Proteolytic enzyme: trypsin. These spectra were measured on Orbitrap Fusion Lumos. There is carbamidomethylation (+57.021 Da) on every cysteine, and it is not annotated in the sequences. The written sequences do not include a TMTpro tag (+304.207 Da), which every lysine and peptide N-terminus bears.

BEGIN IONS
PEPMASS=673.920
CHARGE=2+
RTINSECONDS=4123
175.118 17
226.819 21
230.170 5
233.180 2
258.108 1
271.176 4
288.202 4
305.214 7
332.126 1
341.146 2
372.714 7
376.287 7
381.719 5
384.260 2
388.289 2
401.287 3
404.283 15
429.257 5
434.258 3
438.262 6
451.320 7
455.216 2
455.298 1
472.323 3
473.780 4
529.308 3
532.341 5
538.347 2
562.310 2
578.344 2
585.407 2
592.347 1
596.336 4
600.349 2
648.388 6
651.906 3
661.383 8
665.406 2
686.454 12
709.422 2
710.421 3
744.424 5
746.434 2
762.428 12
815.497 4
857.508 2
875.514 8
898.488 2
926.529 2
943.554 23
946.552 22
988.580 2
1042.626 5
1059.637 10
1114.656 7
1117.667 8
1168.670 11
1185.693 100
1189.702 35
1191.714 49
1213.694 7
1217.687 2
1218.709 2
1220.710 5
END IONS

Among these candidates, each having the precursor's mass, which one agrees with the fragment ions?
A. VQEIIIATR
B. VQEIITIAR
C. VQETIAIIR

C, that is, VQETIAIIR.

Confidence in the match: 99%
Assigned peaks:
m/z 175.118: y1
m/z 271.176: y2-17
m/z 288.202: y2
m/z 305.214: intact tag
m/z 376.287: a1
m/z 384.260: y3-17
m/z 401.287: y3
m/z 404.283: b1
m/z 455.298: y4-17
m/z 472.323: y4
m/z 532.341: b2
m/z 585.407: y5
m/z 661.383: b3
m/z 665.406: p-17^2+
m/z 686.454: y6
m/z 744.424: b4-18
m/z 762.428: b4
m/z 815.497: y7
m/z 857.508: b5-18
m/z 875.514: b5
m/z 926.529: y8-17
m/z 943.554: y8
m/z 946.552: b6
m/z 1059.637: b7